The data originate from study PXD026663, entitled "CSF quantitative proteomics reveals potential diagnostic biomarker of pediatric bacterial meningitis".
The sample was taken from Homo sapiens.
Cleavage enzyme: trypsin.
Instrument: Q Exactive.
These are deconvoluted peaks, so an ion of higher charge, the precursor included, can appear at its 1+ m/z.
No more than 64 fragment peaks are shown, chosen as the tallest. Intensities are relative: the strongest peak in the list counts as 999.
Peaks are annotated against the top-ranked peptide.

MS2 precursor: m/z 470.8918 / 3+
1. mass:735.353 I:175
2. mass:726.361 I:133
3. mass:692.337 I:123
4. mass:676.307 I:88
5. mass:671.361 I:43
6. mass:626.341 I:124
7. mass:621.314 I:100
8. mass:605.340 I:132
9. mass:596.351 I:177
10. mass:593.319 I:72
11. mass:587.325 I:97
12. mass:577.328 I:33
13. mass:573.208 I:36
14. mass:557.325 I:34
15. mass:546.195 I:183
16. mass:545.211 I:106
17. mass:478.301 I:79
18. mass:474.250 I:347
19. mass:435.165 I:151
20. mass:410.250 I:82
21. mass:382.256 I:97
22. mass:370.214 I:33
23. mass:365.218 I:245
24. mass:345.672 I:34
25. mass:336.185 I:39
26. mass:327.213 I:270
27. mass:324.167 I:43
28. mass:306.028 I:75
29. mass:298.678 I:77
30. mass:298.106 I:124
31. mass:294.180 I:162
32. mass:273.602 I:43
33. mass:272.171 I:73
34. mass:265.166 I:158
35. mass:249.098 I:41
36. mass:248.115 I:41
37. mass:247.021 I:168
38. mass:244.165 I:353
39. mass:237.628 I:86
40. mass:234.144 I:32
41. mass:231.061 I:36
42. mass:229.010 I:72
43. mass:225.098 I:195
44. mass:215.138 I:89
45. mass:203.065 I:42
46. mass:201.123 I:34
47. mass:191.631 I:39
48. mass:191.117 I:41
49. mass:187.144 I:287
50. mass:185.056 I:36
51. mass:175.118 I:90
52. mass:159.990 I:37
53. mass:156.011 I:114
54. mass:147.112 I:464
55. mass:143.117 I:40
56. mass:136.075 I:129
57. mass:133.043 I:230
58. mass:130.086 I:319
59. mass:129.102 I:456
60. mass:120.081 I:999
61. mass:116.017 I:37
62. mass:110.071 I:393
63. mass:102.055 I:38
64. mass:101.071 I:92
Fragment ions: 120.081 = imm. F, 147.112 = y1, 129.102 = y1-18, 110.071 = imm. H, 474.250 = b4, 130.086 = y1-17, 327.213 = b3, 546.195 = y4-17, 735.353 = b6, 435.165 = y3, 298.106 = y2, 545.211 = y4-18, 621.314 = b5, 101.071 = imm. Q, 676.307 = y5, 237.628 = b4^2, 410.250 = b4-64, 593.319 = a5, 273.602 = y4-17^2, 671.361 = b6-64
Best hit: RLGM(+15.99)FNIQHC(+47.98)K (probable)
PTMs: oxidation on M4 and trioxidation on C10
Intensity explained: 52%
Cleavages seen: 7 of 10
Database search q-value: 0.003
Residues the ladder does not order: R1-G3, I7-Q8